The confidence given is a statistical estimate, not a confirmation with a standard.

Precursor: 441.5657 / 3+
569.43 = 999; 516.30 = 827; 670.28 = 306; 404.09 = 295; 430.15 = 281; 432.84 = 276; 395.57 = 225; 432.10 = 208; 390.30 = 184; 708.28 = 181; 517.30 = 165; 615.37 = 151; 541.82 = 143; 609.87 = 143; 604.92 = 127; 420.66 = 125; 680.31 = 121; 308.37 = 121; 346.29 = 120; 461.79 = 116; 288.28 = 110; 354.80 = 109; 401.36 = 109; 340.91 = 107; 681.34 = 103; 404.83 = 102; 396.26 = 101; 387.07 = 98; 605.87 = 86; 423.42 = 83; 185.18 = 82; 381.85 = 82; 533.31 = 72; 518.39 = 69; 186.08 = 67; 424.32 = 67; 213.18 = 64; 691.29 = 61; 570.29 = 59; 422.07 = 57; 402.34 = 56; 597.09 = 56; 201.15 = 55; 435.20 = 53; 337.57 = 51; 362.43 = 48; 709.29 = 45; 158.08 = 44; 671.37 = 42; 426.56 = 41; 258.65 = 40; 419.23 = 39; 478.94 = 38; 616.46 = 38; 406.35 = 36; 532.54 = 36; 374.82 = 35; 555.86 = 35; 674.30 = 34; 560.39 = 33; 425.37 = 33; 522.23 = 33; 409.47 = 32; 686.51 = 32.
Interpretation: NAAHDQAVDIIR, near certain, 99%
Modified residues: none; Calculated monoisotopic mass: 1321.6739 Da; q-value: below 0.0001; Observed mass: 1321.675 Da
Interpreted peaks: 288.28 is y2+; 308.37 is y5++; 354.80 is b7++; 401.36 is y3+; 404.09 is b8++; 461.79 is b9++; 516.30 is y4+; 517.30 is y4+ M+1; 569.43 is y10++; 604.92 is y11++; 615.37 is y5+; 616.46 is y5+ M+1; 686.51 is y6+; 691.29 is b7-NH3+; 708.28 is b7+; 709.29 is b7+ M+1

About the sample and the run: Sample species: Magallana gigas. Sample details: material: gill mitochondria; extract: phosphoprotein-enriched mitochondrial proteins. The sample was digested using trypsin. Fragment tolerance: 0.5 m/z.